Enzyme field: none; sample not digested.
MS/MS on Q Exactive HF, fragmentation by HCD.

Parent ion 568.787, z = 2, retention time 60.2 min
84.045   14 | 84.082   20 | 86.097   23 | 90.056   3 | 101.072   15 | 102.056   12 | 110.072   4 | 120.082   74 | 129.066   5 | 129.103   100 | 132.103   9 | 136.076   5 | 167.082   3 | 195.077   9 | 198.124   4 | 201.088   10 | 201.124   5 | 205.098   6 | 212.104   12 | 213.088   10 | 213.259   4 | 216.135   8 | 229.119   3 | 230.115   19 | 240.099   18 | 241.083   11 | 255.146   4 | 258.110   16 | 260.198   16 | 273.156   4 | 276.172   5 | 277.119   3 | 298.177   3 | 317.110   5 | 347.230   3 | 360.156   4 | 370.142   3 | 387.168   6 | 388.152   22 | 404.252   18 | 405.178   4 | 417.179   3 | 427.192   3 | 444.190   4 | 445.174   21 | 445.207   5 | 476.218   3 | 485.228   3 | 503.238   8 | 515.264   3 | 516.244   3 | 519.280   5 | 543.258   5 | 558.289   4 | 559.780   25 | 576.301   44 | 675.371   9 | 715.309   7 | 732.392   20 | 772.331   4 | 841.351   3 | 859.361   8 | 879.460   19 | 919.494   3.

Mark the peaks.
- y1, 132.103
- y2, 260.198
- y3, 347.230
- y4, 404.252
- y5, 519.280
- y6, 576.301
- y7, 675.371
- y8, 732.392
- y9, 879.460
- b2, 258.110
- b3, 405.178
- b10^2+, 503.238
- y6-H2O, 558.289
- b2-H2O, 240.099
- b2-NH3, 241.083
- b3-H2O, 387.168
- b3-NH3, 388.152
- b4-H2O, 444.190
- b4-NH3, 445.174
- b5-H2O, 543.258
- b7-H2O, 715.309
- b8-H2O, 772.331
- b9-H2O, 859.361
- a1, 101.072
- a2, 230.115
- precursor-H2O^2+, 559.780
- int SK-H2O, 198.124
- int FG, 205.098
- int SK, 216.135
- int GSK-H2O, 255.146
- int GSK, 273.156
- int EF, 277.119
- int GDGS, 317.110
- immonium E-H2O, 84.045
- immonium K-NH3, 84.082
- immonium L/I, 86.097
- immonium E, 102.056
- immonium F, 120.082

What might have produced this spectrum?
1) QEFGVGDGSKL, probability 0.99

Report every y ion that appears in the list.
y1, y2, y3, y4, y5, y6, y7, y8 and y9.

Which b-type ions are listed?
b2, b3 and b10.

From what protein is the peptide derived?
Midnolin (MIDN, Q504T8), residues 86 to 96.